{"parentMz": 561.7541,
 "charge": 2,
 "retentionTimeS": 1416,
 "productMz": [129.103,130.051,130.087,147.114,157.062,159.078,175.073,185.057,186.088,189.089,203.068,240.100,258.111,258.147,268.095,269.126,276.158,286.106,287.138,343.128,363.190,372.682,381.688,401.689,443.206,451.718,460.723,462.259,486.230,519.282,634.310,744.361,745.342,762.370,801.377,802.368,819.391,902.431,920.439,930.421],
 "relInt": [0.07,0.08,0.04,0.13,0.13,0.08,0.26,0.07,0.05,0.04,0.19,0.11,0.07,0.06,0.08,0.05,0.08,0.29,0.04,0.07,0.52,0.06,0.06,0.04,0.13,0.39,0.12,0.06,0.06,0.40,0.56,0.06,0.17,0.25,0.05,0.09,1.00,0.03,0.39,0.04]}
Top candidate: DSTGQDGVSEK (99%)
Modifications: none | Chemical formula: C43H71N13O22 | Calculated mass: 1121.4837 Da | Precursor mass error: +8.9 ppm | Protein: N-chimaerin (CHN1, P15882) | Measured neutral mass: 1121.494 Da | Residues the ladder does not order: D1-S2
Peak labels: 129.10 y(1)-H2O | 130.09 y(1)-NH3 | 147.11 y(1) | 159.08 internal TG | 175.07 a(2) | 185.06 b(2)-H2O | 186.09 internal GQ | 189.09 internal ST | 203.07 b(2) | 258.15 y(2)-H2O | 269.13 internal TGQ-H2O | 276.16 y(2) | 286.11 b(3)-H2O | 287.14 internal TGQ | 343.13 b(4)-H2O | 363.19 y(3) | 372.68 y(7)-H2O^2+ | 381.69 y(7)^2+ | 401.69 y(8)-NH3^2+ | 451.72 y(9)-H2O^2+ | 460.72 y(9)^2+ | 462.26 y(4) | 519.28 y(5) | 634.31 y(6) | 744.36 y(7)-H2O | 745.34 y(7)-NH3 | 762.37 y(7) | 801.38 y(8)-H2O | 802.37 y(8)-NH3 | 819.39 y(8) | 902.43 y(9)-H2O | 920.44 y(9)

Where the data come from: Taxonomy: Homo sapiens. Proteins were proteolysed with trypsin. How were the ions fragmented? By HCD.